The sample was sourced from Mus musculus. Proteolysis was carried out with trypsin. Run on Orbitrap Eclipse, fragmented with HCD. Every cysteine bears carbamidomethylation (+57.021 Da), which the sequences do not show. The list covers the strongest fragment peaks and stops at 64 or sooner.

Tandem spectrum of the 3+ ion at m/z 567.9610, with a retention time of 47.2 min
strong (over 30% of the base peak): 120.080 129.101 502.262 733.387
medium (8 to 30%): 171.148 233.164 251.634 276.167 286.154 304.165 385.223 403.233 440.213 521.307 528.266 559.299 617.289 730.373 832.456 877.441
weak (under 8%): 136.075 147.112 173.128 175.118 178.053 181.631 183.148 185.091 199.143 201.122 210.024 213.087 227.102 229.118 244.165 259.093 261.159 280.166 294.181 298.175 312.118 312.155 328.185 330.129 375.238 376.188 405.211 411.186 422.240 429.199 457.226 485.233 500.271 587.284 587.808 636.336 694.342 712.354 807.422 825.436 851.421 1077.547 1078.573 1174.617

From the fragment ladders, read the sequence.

Precursor: m/z 567.9610; charge: 3+; neutral mass: 1700.861 Da.

y series, C-terminal end first, starting from the mass of water plus a proton (19.018):
y1 175.118: +156.100 = R
y2 276.167: +101.049 = T
y3 405.211: +129.044 = E
y4 502.262: +97.051 = P
y5 617.289: +115.027 = D
y6 730.373: +113.084 = L/I
y7 877.441: +147.068 = F
y9 1077.547: +200.106 = a gap that could be L/I + S, or T + V
y10 1174.617: +97.070 = P
Beyond the last y ion, up to the whole peptide (MH+): 527.25 = a gap (residues unknown)

b ladder, starting at 1.007 for a proton, read from the N-terminus:
b2 199.143: +198.136 = a mass that would fit V + V
b3 328.185: +129.042 = E
b4 457.226: +129.041 = E
b5 528.266: +71.040 = A
b7 712.354: +184.088 = a gap that could be P + S
b8 825.436: +113.082 = L/I

Joining the ladders at b 712.354 and y 1077.547: 87.03 = S

The steps fix <gap 198.136>EEAPSLFLDPETR, where a mass stands for residues that they leave open. Any L could be I.

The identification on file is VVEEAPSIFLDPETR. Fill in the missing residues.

Gap 198.136 -> VV (198.137)
Whole peptide: calculated 1700.862 Da, measured 1700.861.

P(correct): 99%
Matched peaks: y1 +R = 175.118; y2 +T = 276.167; y3 +E = 405.211; y4 +P = 502.262; y4^2 = 251.634; y5 +D = 617.289; y6 +L = 730.373; y7 +F = 877.441; y9 +SI = 1077.547; y10 +P = 1174.617; y10^2 = 587.808; b2 +VV = 199.143; b3 +E = 328.185; b4 +E = 457.226; b5 +A = 528.266; b7 +PS = 712.354; b8 +I = 825.436; y4-NH3 = 485.233; b7-H2O = 694.342; b8-H2O = 807.422; a2 = 171.148; a5 = 500.271; int SI-CO = 173.128; int PS = 185.091; int SI = 201.122; int DP = 213.087; int PE = 227.102; int VE = 229.118; int IF-CO = 233.164; int EE = 259.093; int IF = 261.159; int PSI-H2O = 280.166; int PSI = 298.175; int EEA-H2O = 312.118; int EEA = 330.129; int FLD = 376.188; int VEEA = 429.199; imm F = 120.080